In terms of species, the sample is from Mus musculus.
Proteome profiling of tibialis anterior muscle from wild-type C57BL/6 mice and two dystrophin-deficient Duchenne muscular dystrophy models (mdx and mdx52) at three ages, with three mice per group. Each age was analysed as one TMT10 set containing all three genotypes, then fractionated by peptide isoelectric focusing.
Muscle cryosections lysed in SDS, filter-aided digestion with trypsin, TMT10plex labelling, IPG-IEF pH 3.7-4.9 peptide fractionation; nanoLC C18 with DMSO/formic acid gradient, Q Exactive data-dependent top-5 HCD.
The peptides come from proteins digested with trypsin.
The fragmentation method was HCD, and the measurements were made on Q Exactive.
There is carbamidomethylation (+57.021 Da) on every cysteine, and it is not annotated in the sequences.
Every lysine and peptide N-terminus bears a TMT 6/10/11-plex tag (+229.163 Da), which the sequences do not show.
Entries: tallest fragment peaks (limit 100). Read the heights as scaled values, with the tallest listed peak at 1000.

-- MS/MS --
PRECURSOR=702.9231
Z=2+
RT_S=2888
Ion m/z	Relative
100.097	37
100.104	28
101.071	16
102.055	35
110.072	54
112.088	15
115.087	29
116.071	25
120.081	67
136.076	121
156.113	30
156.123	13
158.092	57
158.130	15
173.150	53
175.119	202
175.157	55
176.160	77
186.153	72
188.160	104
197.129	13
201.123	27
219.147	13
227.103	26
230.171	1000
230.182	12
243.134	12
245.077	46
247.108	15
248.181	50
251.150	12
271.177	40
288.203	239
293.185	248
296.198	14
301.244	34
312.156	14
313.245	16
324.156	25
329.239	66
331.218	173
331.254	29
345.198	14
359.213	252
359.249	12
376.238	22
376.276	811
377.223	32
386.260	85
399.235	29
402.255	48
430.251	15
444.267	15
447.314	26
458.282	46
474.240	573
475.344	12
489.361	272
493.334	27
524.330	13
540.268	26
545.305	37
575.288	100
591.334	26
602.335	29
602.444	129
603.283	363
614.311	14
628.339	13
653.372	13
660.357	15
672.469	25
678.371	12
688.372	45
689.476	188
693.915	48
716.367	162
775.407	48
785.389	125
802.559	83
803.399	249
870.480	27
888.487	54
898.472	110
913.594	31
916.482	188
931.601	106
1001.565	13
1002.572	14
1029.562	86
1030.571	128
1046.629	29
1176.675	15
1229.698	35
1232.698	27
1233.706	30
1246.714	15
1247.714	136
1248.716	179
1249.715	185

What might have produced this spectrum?
EDELSLIK (prob. 99%)

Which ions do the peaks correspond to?
102.06 imm(E), 201.12 internal LS, 230.17 whole tag, 243.13 internal EL, 245.08 internal DE, 331.22 a1, 359.21 b1, 359.25 y1-NH3, 376.28 y1, 474.24 b2, 489.36 y2, 575.29 a3, 602.44 y3, 603.28 b3, 688.37 a4, 689.48 y4, 693.92 prec-H2O^2+, 716.37 b4, 775.41 a5, 785.39 b5-H2O, 802.56 y5, 803.40 b5, 888.49 a6, 898.47 b6-H2O, 913.59 y6-H2O, 916.48 b6, 931.60 y6, 1029.56 b7, 1046.63 y7

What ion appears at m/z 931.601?
m/z 931.601: y6, the last 6 residues (ELSLIK), charge 1+.

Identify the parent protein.
SH2/SH3 adapter protein Nck1 (Nck1, Q99M51), residues 122 to 129.

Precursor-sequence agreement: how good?
The calculated m/z is 702.9211, so the error is +2.8 ppm.

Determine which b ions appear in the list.
b1, b2, b3, b4, b5, b6 and b7.